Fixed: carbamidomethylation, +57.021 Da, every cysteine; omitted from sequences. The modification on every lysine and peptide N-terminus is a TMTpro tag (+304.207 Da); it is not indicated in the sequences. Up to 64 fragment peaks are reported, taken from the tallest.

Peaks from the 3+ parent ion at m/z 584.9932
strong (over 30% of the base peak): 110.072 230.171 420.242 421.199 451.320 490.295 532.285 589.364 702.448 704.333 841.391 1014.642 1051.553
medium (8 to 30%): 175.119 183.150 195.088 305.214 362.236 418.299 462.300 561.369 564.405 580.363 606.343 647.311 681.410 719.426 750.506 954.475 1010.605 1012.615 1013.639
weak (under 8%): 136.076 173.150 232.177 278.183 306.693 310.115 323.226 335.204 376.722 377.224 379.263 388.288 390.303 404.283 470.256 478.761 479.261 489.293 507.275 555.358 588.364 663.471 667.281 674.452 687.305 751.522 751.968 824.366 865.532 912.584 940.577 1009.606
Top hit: GQVLPIHGDGSNVR [confident]
Mods: only the fixed ones; Formula: C69[13C]7H126N22[15N]2O23; Mass error: -1.5 ppm; Share of listed intensity explained: 56%; Cleavages seen: 10 of 13; Order not fixed by the main ion series: G10-V13
Assignments: 175.119 [y1] | 532.285 [y5] | 647.311 [y6] | 704.333 [y7] | 841.391 [y8] | 421.199 [y8++] | 954.475 [y9] | 362.236 [b1] | 490.295 [b2] | 589.364 [b3] | 702.448 [b4] | 912.584 [b6] | 687.305 [y7-NH3] | 824.366 [y8-NH3] | 462.300 [a2] | 561.369 [a3] | 674.452 [a4] | 195.088 [int HG] | 310.115 [int HGD] | 110.072 [imm H] | 305.214 [whole tag]

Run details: The sample material stems from Arabidopsis thaliana. Recorded for this sample: material: seedlings; medium: MS solid medium. Protease used: trypsin. Acquired on Q Exactive HF with HCD.